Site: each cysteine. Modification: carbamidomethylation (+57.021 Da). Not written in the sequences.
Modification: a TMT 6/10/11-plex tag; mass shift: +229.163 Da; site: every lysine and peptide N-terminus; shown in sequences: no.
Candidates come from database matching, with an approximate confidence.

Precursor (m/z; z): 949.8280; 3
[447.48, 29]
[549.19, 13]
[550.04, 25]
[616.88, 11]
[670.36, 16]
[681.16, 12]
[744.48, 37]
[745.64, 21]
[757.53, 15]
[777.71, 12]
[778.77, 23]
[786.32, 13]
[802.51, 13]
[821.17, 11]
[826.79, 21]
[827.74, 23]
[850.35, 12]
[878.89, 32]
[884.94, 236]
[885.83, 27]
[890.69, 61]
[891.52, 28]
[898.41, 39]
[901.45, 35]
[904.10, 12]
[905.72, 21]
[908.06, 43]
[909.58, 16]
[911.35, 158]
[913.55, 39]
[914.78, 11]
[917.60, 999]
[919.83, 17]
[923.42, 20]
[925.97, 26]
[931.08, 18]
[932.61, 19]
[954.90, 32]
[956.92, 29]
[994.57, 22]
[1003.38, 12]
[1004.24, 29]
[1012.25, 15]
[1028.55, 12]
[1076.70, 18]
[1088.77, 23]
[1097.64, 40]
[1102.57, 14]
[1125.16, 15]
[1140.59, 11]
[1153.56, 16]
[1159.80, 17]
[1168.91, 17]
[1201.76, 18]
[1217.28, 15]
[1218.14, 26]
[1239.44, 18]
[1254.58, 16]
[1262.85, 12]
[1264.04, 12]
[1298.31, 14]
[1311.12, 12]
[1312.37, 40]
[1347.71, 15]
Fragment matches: 447.48 = y2+ | 744.48 = y5+ | 745.64 = y5+ isotope | 901.45 = y12-H2O++ | 911.35 = y6+ | 917.60 = precursor-H3PO4+++ | 1097.64 = b7-H3PO4+
Ranking:
1. SPGEAKS[Phospho]PSEAKS[Phospho]PAEAK: 75%
2. S[Phospho]PGEAKSPSEAKS[Phospho]PAEAK: 20%
Source protein: Neurofilament heavy polypeptide (Nefh, P19246)

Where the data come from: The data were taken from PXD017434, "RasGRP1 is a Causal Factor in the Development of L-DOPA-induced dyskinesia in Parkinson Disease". The sample was prepared from Mus musculus. The study asks how striatal RasGRP1 contributes to L-DOPA-induced dyskinesia in a 6-hydroxydopamine lesioned mouse model of Parkinson disease. Striatum from wild type and RasGRP1 knockout mice treated with L-DOPA was analysed by TMT-labelled phosphoproteomics, with both genotypes multiplexed in each plex. The sample: material: striatum; treatment: L-DOPA; extract: phosphopeptide enrichment (Fe-NTA). Proteins were subjected to digestion with trypsin. Measured on Orbitrap Fusion (CID). Fragment masses are of low resolution, good to about 0.5 m/z.